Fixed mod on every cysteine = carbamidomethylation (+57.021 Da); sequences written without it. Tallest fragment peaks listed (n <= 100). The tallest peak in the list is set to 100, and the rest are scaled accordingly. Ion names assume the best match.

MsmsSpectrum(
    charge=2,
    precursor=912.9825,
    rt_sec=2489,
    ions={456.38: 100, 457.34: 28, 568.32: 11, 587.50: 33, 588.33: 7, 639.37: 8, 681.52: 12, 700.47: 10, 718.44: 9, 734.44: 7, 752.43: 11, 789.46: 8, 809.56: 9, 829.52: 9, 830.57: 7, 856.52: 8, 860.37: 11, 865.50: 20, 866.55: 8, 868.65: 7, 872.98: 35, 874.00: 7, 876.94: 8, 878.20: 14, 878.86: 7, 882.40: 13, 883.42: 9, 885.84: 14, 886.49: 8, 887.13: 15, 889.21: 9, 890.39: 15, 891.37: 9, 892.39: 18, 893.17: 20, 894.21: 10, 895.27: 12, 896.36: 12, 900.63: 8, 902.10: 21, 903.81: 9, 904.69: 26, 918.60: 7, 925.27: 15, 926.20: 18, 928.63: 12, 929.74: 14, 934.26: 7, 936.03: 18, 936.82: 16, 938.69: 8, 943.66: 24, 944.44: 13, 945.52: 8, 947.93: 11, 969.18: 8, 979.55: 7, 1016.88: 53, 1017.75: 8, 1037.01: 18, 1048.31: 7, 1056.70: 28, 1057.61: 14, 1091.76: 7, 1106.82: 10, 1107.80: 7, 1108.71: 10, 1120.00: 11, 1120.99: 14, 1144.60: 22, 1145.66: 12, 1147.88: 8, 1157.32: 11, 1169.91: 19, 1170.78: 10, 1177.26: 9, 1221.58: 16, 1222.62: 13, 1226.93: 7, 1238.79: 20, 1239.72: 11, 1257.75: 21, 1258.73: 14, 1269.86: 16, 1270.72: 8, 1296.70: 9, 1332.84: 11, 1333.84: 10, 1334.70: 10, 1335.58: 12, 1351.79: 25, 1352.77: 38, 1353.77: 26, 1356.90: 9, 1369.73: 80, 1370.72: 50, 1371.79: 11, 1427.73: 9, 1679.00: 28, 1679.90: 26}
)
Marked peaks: 456.38 -> y4, 1369.73 -> b12, 1370.72 -> b12 iso1, 1352.77 -> b12-NH3, 587.50 -> y5, 457.34 -> y4 iso1, 1056.70 -> y9, 1679.00 -> b15, 1353.77 -> b12-NH3 iso1, 1679.90 -> b15 iso1, 1351.79 -> b12-H2O, 943.66 -> y8, 1238.79 -> b11, 865.50 -> b8-NH3, 1169.91 -> y10, 1057.61 -> y9 iso1, 1332.84 -> y11, 752.43 -> b7-NH3, 1239.72 -> b11 iso1, 1333.84 -> y11 iso1, 1170.78 -> y10 iso1, 1108.71 -> b10-NH3, 700.47 -> y6, 829.52 -> y7, 866.55 -> b8-NH3 iso1, 639.37 -> b6-NH3, 588.33 -> y5 iso1, 979.55 -> b9-NH3
Rank 1: GSFSNYILNELMPLVK (confidence 99%)
Mods: none | Formula: C84H133N19O24S | Calculated mass: 1823.9492 Da | Error: +0.7 ppm | Explained intensity: 43% | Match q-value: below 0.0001

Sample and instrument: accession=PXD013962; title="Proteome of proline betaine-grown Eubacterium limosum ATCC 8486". Source species: Eubacterium limosum. Conditions of this sample: strain: ATCC 8486; material: cells; medium: defined medium with 50 mM proline betaine; treatment: growth substrate proline betaine. The peptides result from digestion with trypsin. Acquisition instrument: Orbitrap Fusion. Expect fragment mass errors of up to 0.5 m/z.